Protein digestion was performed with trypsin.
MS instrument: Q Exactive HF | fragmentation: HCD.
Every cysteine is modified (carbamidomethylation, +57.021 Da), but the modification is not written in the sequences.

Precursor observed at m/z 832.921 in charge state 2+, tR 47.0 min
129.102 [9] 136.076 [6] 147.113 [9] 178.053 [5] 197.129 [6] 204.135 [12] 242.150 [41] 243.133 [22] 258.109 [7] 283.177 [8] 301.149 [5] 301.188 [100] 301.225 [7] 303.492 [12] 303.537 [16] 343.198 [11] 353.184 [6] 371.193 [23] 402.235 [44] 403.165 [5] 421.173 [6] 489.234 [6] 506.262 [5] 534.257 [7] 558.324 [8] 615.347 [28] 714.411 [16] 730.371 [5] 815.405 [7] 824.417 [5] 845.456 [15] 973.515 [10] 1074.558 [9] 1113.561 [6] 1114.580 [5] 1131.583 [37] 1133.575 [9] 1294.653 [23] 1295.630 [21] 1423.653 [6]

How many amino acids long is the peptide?
Residues: 17.

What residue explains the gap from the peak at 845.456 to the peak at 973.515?
For a gap of 128.059, the match is glutamine (Q), with residue mass 128.059.

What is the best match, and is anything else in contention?
GALEYGTQMVGGVTPGK
Conf.: high
Next best: none in contention

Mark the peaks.
mz,ion
129.102,y1-H2O
136.076,imm(Y)
147.113,y1
204.135,y2
242.150,b3
243.133,int LE
283.177,y3-H2O
301.188,y3
343.198,a4
353.184,b4-H2O
371.193,b4
402.235,y4
506.262,a5
534.257,b5
558.324,y6
615.347,y7
714.411,y8
845.456,y9
973.515,y10
1074.558,y11
1131.583,y12
1294.653,y13